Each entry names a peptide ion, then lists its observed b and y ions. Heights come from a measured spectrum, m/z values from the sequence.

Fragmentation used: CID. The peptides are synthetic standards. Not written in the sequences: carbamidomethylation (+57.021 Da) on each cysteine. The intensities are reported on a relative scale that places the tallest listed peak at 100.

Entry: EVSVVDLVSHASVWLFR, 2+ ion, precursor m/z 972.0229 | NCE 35
1768.927 = 5 <b(16)>
1714.927 = 1 <y(15)>
1627.896 = 1 <y(14)>
1621.858 = 4 <b(15)>
1528.827 = 14 <y(13)>
1508.774 = 6 <b(14)>
1429.759 = 25 <y(12)>
1322.695 = 9 <b(13)>
1314.732 = 21 <y(11)>
1223.627 = 4 <b(12)>
1201.648 = 40 <y(10)>
1136.595 = 16 <b(11)>
1102.579 = 100 <y(9)>
1065.557 = 6 <b(10)>
1015.547 = 38 <y(8)>
928.499 = 3 <b(9)>
907.502 = 8 <y(16)^2+>
878.488 = 35 <y(7)>
857.967 = 26 <y(15)^2+>
841.467 = 6 <b(8)>
814.451 = 8 <y(14)^2+>
811.433 = 2 <b(15)^2+>
807.451 = 33 <y(6)>
764.917 = 12 <y(13)^2+>
754.891 = 1 <b(14)^2+>
742.398 = 8 <b(7)>
720.419 = 7 <y(5)>
715.383 = 6 <y(12)^2+>
657.870 = 7 <y(11)^2+>
629.314 = 4 <b(6)>
621.351 = 28 <y(4)>
612.317 = 2 <b(12)^2+>
601.327 = 1 <y(10)^2+>
551.793 = 3 <y(9)^2+>
514.287 = 3 <b(5)>
508.277 = 2 <y(8)^2+>
435.271 = 5 <y(3)>
415.219 = 3 <b(4)>
322.187 = 5 <y(2)>
316.150 = 1 <b(3)>

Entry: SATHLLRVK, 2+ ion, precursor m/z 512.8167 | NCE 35
878.521 = 24 <b(8)>
866.557 = 6 <y(7)>
779.452 = 22 <b(7)>
765.509 = 24 <y(6)>
628.450 = 68 <y(5)>
623.351 = 14 <b(6)>
515.366 = 3 <y(4)>
469.301 = 13 <y(8)^2+>
439.764 = 38 <b(8)^2+>
433.782 = 100 <y(7)^2+>
402.282 = 28 <y(3)>
397.183 = 21 <b(4)>
390.230 = 31 <b(7)^2+>
383.258 = 87 <y(6)^2+>
312.179 = 1 <b(6)^2+>
260.124 = 5 <b(3)>
258.187 = 1 <y(4)^2+>
255.637 = 1 <b(5)^2+>
246.181 = 9 <y(2)>
159.076 = 2 <b(2)>
147.113 = 1 <y(1)>

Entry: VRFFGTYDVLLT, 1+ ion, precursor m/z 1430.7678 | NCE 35
1331.699 = 1 <y(11)>
1311.710 = 29 <b(11)>
1198.625 = 8 <b(10)>
1175.598 = 1 <y(10)>
1085.542 = 5 <b(9)>
1028.530 = 1 <y(9)>
986.473 = 100 <b(8)>
881.461 = 1 <y(8)>
871.446 = 2 <b(7)>
708.383 = 1 <b(6)>
607.335 = 1 <b(5)>
560.329 = 1 <y(5)>
550.314 = 1 <b(4)>

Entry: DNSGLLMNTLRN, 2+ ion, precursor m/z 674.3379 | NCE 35
1232.642 = 1 <y(11)>
1215.615 = 10 <b(11)>
1118.599 = 5 <y(10)>
1059.514 = 10 <b(10)>
1031.567 = 7 <y(9)>
974.545 = 4 <y(8)>
946.430 = 5 <b(9)>
861.461 = 38 <y(7)>
845.382 = 5 <b(8)>
748.377 = 39 <y(6)>
731.339 = 13 <b(7)>
617.337 = 32 <y(5)>
608.311 = 100 <b(11)^2+>
600.299 = 35 <b(6)>
559.803 = 7 <y(10)^2+>
516.287 = 1 <y(9)^2+>
503.294 = 11 <y(4)>
487.215 = 11 <b(5)>
431.234 = 1 <y(7)^2+>
402.246 = 9 <y(3)>
374.131 = 2 <b(4)>
317.109 = 1 <b(3)>
289.162 = 13 <y(2)>
230.077 = 2 <b(2)>

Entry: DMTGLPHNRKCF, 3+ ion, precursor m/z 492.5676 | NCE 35
958.468 = 1 <y(7)>
861.415 = 1 <y(6)>
752.340 = 1 <b(7)>
724.356 = 2 <y(5)>
680.834 = 6 <y(11)^2+>
655.808 = 27 <b(11)^2+>
615.314 = 100 <y(10)^2+>
615.281 = 100 <b(6)>
610.313 = 2 <y(4)>
564.790 = 62 <y(9)^2+>
536.279 = 5 <y(8)^2+>
518.228 = 4 <b(5)>
511.745 = 1 <b(9)^2+>
479.737 = 38 <y(7)^2+>
454.212 = 15 <y(3)>
433.695 = 1 <b(8)^2+>
431.211 = 7 <y(6)^2+>
405.144 = 37 <b(4)>
362.682 = 2 <y(5)^2+>
348.122 = 6 <b(3)>
326.117 = 2 <y(2)>
305.660 = 1 <y(4)^2+>
247.075 = 12 <b(2)>
166.086 = 9 <y(1)>

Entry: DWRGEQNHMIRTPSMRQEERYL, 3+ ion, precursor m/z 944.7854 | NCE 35
1839.838 = 1 <b(15)>
1621.765 = 1 <b(13)>
1565.785 = 2 <y(12)>
1524.712 = 2 <b(12)>
1423.665 = 12 <b(11)>
1409.684 = 9 <y(11)>
1359.161 = 2 <y(21)^2+>
1308.636 = 15 <y(10)>
1269.595 = 10 <b(20)^2+>
1267.564 = 15 <b(10)>
1266.121 = 4 <y(20)^2+>
1211.584 = 11 <y(9)>
1191.545 = 33 <b(19)^2+>
1188.071 = 100 <y(19)^2+>
1159.560 = 11 <y(18)^2+>
1154.480 = 8 <b(9)>
1127.024 = 47 <b(18)^2+>
1124.552 = 19 <y(8)>
1095.039 = 59 <y(17)^2+>
1062.502 = 57 <b(17)^2+>
1031.010 = 14 <y(16)^2+>
1023.439 = 20 <b(8)>
998.473 = 23 <b(16)^2+>
993.511 = 7 <y(7)>
973.988 = 43 <y(15)^2+>
920.422 = 50 <b(15)^2+>
905.459 = 52 <y(14)^2+>
854.902 = 43 <b(14)^2+>
839.938 = 34 <y(13)^2+>
837.410 = 49 <y(6)>
811.386 = 72 <b(13)^2+>
783.396 = 8 <y(12)^2+>
772.337 = 28 <b(6)>
762.860 = 32 <b(12)^2+>
712.336 = 30 <b(11)^2+>
709.352 = 20 <y(5)>
705.346 = 23 <y(11)^2+>
654.822 = 26 <y(10)^2+>
644.279 = 35 <b(5)>
634.285 = 14 <b(10)^2+>
606.296 = 7 <y(9)^2+>
580.309 = 92 <y(4)>
577.743 = 11 <b(9)^2+>
515.236 = 14 <b(4)>
512.223 = 14 <b(8)^2+>
497.259 = 6 <y(7)^2+>
458.215 = 17 <b(3)>
451.266 = 43 <y(3)>
419.209 = 6 <y(6)^2+>
355.179 = 10 <y(5)^2+>
302.114 = 4 <b(2)>
295.165 = 4 <y(2)>

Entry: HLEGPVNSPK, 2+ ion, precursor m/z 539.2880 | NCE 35
940.510 = 24 <y(9)>
931.463 = 1 <b(9)>
834.410 = 8 <b(8)>
827.426 = 100 <y(8)>
747.378 = 4 <b(7)>
698.383 = 38 <y(7)>
641.362 = 7 <y(6)>
633.336 = 4 <b(6)>
544.309 = 1 <y(5)>
470.759 = 2 <y(9)^2+>
466.235 = 1 <b(9)^2+>
445.241 = 4 <y(4)>
437.214 = 3 <b(4)>
417.709 = 1 <b(8)^2+>
414.217 = 1 <y(8)^2+>
380.193 = 6 <b(3)>
374.193 = 1 <b(7)^2+>
349.695 = 1 <y(7)^2+>
331.198 = 4 <y(3)>
321.184 = 1 <y(6)^2+>
317.171 = 1 <b(6)^2+>
272.658 = 1 <y(5)^2+>
267.637 = 1 <b(5)^2+>
251.150 = 56 <b(2)>
244.166 = 6 <y(2)>

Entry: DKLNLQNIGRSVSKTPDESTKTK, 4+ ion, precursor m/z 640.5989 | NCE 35
1425.781 = 1 <b(13)>
1338.749 = 1 <b(12)>
1239.680 = 1 <b(11)>
1222.677 = 1 <y(22)^2+>
1221.632 = 1 <y(11)>
1158.630 = 1 <y(21)^2+>
1152.648 = 1 <b(10)>
1134.600 = 1 <y(10)>
1092.566 = 2 <b(20)^2+>
1045.066 = 1 <y(19)^2+>
1042.043 = 1 <b(19)^2+>
1006.505 = 5 <y(9)>
998.527 = 1 <b(18)^2+>
996.547 = 1 <b(9)>
988.524 = 3 <y(18)^2+>
939.526 = 1 <b(8)>
934.005 = 2 <b(17)^2+>
905.457 = 13 <y(8)>
876.492 = 2 <b(16)^2+>
867.473 = 5 <y(16)^2+>
827.965 = 10 <b(15)^2+>
826.442 = 2 <b(7)>
815.454 = 1 <y(22)^3+>
810.931 = 21 <y(15)^2+>
808.405 = 5 <y(7)>
782.420 = 4 <y(14)^2+>
777.442 = 29 <b(14)^2+>
772.755 = 100 <y(21)^3+>
735.061 = 47 <y(20)^3+>
713.394 = 3 <b(13)^2+>
712.399 = 4 <b(6)>
704.370 = 7 <y(13)^2+>
697.046 = 9 <y(19)^3+>
693.378 = 16 <y(6)>
669.878 = 6 <b(12)^2+>
623.006 = 47 <b(17)^3+>
620.344 = 5 <b(11)^2+>
616.666 = 18 <y(17)^3+>
584.664 = 6 <b(16)^3+>
584.340 = 6 <b(5)>
576.828 = 3 <b(10)^2+>
567.804 = 7 <y(10)^2+>
564.335 = 5 <y(5)>
552.313 = 8 <b(15)^3+>
521.949 = 3 <y(14)^3+>
518.630 = 2 <b(14)^3+>
503.756 = 9 <y(9)^2+>
477.303 = 3 <y(4)>
471.256 = 2 <b(4)>
453.232 = 15 <y(8)^2+>
446.921 = 1 <b(12)^3+>
413.898 = 1 <b(11)^3+>
413.725 = 2 <b(7)^2+>
407.882 = 1 <y(11)^3+>
384.888 = 1 <b(10)^3+>
376.255 = 1 <y(3)>
357.213 = 6 <b(3)>
347.193 = 1 <y(6)^2+>
336.173 = 1 <y(9)^3+>
302.491 = 1 <y(8)^3+>
270.140 = 1 <y(7)^3+>
248.160 = 3 <y(2)>
244.129 = 6 <b(2)>
236.132 = 1 <b(4)^2+>
188.783 = 1 <y(5)^3+>

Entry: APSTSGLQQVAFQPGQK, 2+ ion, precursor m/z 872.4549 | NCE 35
1597.797 = 4 <b(16)>
1575.812 = 4 <y(15)>
1488.781 = 3 <y(14)>
1469.738 = 1 <b(15)>
1412.717 = 2 <b(14)>
1387.733 = 11 <y(13)>
1315.664 = 71 <b(13)>
1300.701 = 17 <y(12)>
1243.679 = 7 <y(11)>
1187.605 = 25 <b(12)>
1130.595 = 29 <y(10)>
1040.537 = 17 <b(11)>
1002.537 = 26 <y(9)>
969.500 = 29 <b(10)>
874.478 = 1 <y(8)>
836.936 = 9 <y(16)^2+>
788.410 = 2 <y(15)^2+>
775.410 = 72 <y(7)>
744.894 = 3 <y(14)^2+>
742.373 = 13 <b(8)>
704.373 = 36 <y(6)>
694.370 = 1 <y(13)^2+>
622.343 = 1 <y(11)^2+>
614.314 = 5 <b(7)>
557.304 = 15 <y(5)>
501.230 = 1 <b(6)>
444.209 = 2 <b(5)>
429.246 = 100 <y(4)>
357.177 = 2 <b(4)>
332.193 = 4 <y(3)>
275.171 = 1 <y(2)>
256.129 = 1 <b(3)>